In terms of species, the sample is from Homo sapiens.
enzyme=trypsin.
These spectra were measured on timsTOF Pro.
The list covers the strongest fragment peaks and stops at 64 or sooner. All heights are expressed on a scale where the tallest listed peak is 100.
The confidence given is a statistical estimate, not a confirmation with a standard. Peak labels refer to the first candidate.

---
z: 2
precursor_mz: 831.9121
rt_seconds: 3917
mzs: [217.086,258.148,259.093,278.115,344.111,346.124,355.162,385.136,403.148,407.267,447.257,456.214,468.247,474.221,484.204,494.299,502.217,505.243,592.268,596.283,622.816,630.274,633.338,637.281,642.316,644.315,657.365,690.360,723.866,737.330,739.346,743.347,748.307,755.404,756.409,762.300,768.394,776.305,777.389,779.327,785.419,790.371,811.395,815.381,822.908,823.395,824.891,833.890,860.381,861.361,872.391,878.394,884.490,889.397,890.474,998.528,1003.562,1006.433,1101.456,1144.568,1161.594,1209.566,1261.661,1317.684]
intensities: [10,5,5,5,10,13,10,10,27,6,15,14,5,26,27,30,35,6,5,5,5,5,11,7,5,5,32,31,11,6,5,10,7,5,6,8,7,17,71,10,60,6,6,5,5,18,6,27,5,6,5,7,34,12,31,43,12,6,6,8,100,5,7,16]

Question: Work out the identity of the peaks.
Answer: b2+ 217.086 | internal-EE 259.093 | internal-YN 278.115 | b3+ 346.124 | b4-H2O+ 385.136 | b4+ 403.148 | y3+ 407.267 | a5+ 474.221 | b5-H2O+ 484.204 | y4+ 494.299 | b5+ 502.217 | internal-YNVQ 505.243 | y5+ 657.365 | y12++ 723.866 | b7-NH3+ 762.300 | y6-NH3+ 768.394 | b7+ 779.327 | y6+ 785.419 | precursor-H2O++ 822.908 | precursor-NH3++ 823.395 | b8-H2O+ 860.381 | b8-NH3+ 861.361 | b8+ 878.394 | y7+ 884.490 | y8+ 998.528 | b9+ 1006.433 | y9-NH3+ 1144.568 | y9+ 1161.594 | y11+ 1317.684

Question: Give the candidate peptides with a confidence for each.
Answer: SEEGVYNVQYSFIK
How sure: confident

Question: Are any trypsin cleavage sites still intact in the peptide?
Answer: No missed sites.